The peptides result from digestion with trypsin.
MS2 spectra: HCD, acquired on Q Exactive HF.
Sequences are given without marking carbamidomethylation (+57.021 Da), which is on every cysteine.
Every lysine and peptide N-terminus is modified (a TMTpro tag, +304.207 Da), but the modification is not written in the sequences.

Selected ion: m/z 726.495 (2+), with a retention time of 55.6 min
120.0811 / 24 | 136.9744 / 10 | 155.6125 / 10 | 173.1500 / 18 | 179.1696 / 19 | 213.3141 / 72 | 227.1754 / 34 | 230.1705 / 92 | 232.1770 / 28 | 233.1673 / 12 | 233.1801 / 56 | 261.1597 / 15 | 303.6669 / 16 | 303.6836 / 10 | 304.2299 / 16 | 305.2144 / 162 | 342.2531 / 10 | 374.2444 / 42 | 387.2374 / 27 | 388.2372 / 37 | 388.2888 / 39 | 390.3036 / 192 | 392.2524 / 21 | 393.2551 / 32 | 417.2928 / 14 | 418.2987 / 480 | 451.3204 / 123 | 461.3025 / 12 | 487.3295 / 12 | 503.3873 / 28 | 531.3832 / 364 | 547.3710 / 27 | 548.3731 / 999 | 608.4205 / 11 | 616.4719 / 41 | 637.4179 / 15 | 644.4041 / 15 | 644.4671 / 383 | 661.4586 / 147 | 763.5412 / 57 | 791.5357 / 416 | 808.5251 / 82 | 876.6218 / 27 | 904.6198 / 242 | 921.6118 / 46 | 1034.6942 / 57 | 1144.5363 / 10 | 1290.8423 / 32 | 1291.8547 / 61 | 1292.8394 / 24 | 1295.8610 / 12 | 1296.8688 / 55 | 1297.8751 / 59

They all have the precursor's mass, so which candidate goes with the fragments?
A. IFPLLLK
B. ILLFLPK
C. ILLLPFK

B

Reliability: secure
Peaks accounted for: y2 = 548.3731; b1 = 418.2987; b4 = 791.5357; b3 = 644.4671; b2 = 531.3832; b5 = 904.6198; a1 = 390.3036; intact tag = 305.2144; y3 = 661.4586; y1 = 451.3204; y4 = 808.5251; a4 = 763.5412; y6 = 1034.6942; y5 = 921.6118; int. LLF = 374.2444; a3 = 616.4719; int. LL = 227.1754; a2 = 503.3873; a5 = 876.6218; immonium F = 120.0811; int. LF = 261.1597; int. LLFL = 487.3295; int. LF-CO = 233.1673